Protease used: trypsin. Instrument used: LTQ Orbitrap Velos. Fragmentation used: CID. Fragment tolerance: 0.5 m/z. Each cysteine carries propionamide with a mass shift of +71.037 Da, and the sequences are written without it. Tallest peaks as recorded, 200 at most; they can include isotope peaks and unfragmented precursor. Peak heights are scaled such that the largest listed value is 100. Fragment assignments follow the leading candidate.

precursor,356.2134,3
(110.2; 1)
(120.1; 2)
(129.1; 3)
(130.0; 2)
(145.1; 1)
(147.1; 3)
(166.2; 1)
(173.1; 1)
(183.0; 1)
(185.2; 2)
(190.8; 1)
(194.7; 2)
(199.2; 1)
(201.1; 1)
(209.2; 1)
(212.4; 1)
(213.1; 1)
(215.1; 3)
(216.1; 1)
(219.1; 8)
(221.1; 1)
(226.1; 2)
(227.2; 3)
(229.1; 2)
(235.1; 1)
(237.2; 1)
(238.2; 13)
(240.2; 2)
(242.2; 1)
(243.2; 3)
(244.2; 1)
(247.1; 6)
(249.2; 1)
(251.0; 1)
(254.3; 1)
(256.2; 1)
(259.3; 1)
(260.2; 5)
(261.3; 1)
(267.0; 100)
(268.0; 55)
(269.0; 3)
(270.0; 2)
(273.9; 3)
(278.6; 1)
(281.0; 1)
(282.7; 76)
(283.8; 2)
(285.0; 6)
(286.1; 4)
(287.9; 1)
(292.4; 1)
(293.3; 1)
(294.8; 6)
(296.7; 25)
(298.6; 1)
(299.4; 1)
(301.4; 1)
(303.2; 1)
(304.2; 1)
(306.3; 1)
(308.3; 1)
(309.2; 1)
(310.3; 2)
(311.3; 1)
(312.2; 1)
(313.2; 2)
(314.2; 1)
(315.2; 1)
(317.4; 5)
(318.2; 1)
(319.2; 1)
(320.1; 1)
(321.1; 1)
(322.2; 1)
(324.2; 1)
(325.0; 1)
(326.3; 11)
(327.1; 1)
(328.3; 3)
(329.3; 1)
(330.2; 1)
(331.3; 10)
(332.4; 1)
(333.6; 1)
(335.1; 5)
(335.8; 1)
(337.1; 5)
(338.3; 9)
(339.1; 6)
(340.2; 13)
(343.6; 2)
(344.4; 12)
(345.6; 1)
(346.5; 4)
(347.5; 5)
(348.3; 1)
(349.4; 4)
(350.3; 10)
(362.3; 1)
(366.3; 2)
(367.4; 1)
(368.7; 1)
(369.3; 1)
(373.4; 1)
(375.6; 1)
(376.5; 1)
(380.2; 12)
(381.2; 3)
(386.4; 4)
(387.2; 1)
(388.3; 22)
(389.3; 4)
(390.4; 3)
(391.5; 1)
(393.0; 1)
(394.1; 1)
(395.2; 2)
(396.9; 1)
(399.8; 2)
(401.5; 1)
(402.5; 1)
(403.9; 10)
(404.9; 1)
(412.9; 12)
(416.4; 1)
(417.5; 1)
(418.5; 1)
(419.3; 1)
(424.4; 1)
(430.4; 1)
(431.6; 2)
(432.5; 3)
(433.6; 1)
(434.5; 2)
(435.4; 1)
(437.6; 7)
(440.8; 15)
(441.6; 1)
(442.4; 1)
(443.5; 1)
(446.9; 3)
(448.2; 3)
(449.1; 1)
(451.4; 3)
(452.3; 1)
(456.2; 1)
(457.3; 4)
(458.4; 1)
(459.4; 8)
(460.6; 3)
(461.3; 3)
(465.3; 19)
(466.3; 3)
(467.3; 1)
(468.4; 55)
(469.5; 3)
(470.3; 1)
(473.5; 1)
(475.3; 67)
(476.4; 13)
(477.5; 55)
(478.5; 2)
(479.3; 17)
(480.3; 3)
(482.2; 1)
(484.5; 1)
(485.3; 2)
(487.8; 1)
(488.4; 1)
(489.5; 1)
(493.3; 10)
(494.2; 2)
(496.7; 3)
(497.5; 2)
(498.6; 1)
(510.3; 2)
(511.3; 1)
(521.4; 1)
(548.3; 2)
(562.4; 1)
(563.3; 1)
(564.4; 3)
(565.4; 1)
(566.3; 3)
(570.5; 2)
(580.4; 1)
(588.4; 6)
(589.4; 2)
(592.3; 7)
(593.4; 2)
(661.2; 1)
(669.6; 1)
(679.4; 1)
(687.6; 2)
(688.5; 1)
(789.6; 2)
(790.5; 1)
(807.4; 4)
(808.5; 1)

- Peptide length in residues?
  The peptide is 10 residues long.

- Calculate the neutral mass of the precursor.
  1065.618 Da, found by subtracting 1.00728 from the m/z and multiplying the difference by 3.

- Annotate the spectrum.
  475.3 [y5] | 477.5 [y9 2+] | 468.4 [y9-H2O 2+] | 296.7 [b5 2+] | 388.3 [y4] | 479.3 [b4] | 340.2 [b6 2+] | 476.4 [y5 13C] | 238.2 [y5 2+] | 344.4 [y7 2+] | 412.9 [y8 2+] | 380.2 [b3] | 331.3 [y3] | 350.3 [p-H2O 3+] | 592.3 [b5] | 588.4 [y6] | 294.8 [y6 2+] | 260.2 [y2] | 807.4 [b8] | 389.3 [y4 13C] | 147.1 [y1] | 480.3 [b4 13C] | 381.2 [b3 13C] | 215.1 [a2] | 129.1 [y1-H2O] | 589.4 [y6 13C] | 593.4 [b5 13C] | 808.5 [b8 13C]

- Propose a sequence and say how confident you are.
  LEHVLSGALK
Confidence: 99%

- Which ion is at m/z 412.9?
  What appears at m/z 412.9 is y8 2+, namely the last 8 residues (HVLSGALK), charge 2+.

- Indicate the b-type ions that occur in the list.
  b3, b4, b5, b6 and b8.

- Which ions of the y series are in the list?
  y1, y2, y3, y4, y5, y6, y7, y8 and y9.